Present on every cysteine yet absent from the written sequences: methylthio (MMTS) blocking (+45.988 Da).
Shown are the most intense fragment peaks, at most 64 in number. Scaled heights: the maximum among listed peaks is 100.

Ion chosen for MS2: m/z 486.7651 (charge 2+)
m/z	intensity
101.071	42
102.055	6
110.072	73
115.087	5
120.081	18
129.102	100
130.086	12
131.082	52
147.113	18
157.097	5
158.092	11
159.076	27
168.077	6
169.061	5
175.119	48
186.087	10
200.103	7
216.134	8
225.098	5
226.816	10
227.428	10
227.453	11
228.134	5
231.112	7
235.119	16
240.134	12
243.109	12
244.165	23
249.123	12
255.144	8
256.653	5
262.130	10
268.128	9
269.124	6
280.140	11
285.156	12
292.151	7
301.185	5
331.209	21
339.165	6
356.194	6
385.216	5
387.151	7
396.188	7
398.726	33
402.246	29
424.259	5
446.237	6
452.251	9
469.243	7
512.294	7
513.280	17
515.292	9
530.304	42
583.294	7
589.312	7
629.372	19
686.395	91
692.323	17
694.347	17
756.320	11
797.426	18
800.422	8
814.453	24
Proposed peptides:
* SAQGVQAGVR	99%
Mods: none | Molecular formula: C39H69N15O14 | Error: +0.8 ppm | Protein's organism: Homo sapiens | Precursor neutral mass: 971.516 Da | Termini: one end was not made by the enzyme
Fragment annotation: y7 at 686.40; a2 at 131.08; y1 at 175.12; imm(Q) at 101.07; y5 at 530.30; y4 at 402.25; b2 at 159.08; y8 at 814.45; y3 at 331.21; y6 at 629.37; y8-NH3 at 797.43; y5-NH3 at 513.28; QGV internal at 285.16; y1-NH3 at 158.09; b3-H2O at 269.12; AQGV internal at 356.19; y4-NH3 at 385.22; AGV internal at 228.13

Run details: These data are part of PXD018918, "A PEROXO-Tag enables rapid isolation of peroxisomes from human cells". Sampled organism(s): Homo sapiens. Experimental condition: strain: HEK293T; material: whole-cell lysate; extract: none (whole-cell digest); pool: Control-PEROXO and HA-PEROXO cells combined, high pH fractionated. Proteins were proteolysed with trypsin. Mass spectrometer: Q Exactive HF-X.